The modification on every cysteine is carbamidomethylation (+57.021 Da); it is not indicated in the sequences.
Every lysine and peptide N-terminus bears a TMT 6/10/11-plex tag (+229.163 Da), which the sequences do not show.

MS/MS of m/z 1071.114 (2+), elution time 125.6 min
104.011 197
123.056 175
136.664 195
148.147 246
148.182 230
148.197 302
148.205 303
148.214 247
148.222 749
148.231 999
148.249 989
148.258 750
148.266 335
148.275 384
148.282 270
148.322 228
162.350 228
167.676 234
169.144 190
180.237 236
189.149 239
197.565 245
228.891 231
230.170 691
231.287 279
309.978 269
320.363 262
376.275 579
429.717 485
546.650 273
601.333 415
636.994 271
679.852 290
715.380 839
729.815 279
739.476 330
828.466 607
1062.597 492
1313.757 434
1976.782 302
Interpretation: LEENLPILQQQTEK (prob. 90%)
Chemical formula: C89[13C]8H163N21[15N]2O30
Share of listed intensity explained: 27%
Backbone bonds with an ion: 4 of 13
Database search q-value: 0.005
Source protein: Perilipin (PLIN3, A0ABI8AS21)
Observed mass: 2140.213 Da
Order taken from the database: L1-E3, P6-E13
Peak identities:
- intact tag, 230.170
- y1, 376.275
- b3, 601.333
- b4, 715.380
- b5, 828.466
- prec-NH3++, 1062.597
- y9, 1313.757

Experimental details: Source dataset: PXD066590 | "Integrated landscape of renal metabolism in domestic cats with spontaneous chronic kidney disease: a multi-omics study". The material is from Felis catus. Sample conditions: material: kidney cortex. Proteolytic enzyme: trypsin. The spectra were recorded on Orbitrap Fusion Lumos.